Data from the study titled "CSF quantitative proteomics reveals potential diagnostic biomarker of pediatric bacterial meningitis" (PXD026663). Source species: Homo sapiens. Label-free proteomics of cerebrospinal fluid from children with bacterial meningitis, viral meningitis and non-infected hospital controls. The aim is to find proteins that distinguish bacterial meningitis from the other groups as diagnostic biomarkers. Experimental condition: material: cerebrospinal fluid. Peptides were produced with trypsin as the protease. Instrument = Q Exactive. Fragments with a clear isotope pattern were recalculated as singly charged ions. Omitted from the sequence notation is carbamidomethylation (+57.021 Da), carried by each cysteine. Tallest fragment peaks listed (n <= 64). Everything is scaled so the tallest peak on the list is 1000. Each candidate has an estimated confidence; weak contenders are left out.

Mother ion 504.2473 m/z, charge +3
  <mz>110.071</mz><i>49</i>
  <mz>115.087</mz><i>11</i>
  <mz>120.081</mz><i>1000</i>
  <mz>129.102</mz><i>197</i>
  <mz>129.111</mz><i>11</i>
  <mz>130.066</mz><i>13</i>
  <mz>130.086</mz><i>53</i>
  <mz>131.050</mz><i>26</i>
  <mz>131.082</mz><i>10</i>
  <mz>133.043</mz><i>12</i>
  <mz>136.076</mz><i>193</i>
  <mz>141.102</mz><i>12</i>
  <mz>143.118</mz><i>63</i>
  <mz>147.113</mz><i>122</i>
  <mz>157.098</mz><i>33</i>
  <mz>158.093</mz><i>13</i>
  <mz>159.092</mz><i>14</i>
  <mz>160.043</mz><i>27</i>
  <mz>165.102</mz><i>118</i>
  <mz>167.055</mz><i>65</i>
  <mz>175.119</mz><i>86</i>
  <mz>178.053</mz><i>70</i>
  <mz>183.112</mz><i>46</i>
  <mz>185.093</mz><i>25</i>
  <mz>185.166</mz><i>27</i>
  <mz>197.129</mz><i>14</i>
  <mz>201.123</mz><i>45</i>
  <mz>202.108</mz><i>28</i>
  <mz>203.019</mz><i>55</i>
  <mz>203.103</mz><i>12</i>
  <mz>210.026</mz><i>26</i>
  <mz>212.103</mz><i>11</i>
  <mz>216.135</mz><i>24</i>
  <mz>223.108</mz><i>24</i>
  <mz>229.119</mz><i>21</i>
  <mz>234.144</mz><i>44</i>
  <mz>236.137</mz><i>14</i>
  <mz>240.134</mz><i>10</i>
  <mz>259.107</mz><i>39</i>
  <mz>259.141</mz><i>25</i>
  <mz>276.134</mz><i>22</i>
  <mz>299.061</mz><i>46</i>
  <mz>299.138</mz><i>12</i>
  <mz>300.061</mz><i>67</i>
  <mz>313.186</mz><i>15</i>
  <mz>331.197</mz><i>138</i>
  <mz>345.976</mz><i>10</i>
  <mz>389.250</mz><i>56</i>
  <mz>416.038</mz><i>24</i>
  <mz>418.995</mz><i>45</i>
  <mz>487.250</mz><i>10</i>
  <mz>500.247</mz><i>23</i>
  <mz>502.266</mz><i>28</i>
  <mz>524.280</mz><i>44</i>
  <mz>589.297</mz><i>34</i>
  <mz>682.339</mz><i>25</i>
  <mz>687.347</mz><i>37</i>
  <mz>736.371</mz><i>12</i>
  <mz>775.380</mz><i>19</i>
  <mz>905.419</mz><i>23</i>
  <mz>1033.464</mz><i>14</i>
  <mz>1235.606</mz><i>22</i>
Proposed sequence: FQDRVEFSGNPSK (99%)
Mods: none; Elemental formula: C66H99N19O22; Theoretical neutral mass: 1509.7212 Da; Precursor mass error: -0.8 ppm; Matched intensity: 58%; Cleavages seen: 8 of 12; Protein match: Sodium channel regulatory subunit beta-2 (SCN2B, O60939); Species: Homo sapiens; Measured neutral mass: 1509.720 Da; Order not fixed by the main ion series: D3-E6, G9-N10
Assigned peaks: imm F 120.081; y1-H2O 129.102; y1-NH3 130.086; y1 147.113; y3-H2O++ 157.098; internal PS 185.093; internal VE-CO 201.123; internal NP 212.103; y2-H2O 216.135; internal VE 229.119; y2 234.144; b2-NH3 259.107; b2 276.134; internal NPS 299.138; y3-H2O 313.186; y3 331.197; internal DRVE 500.247; y5 502.266; y6 589.297; y12++ 682.339; y7 736.371; b6 775.380; b7-NH3 905.419; y11 1235.606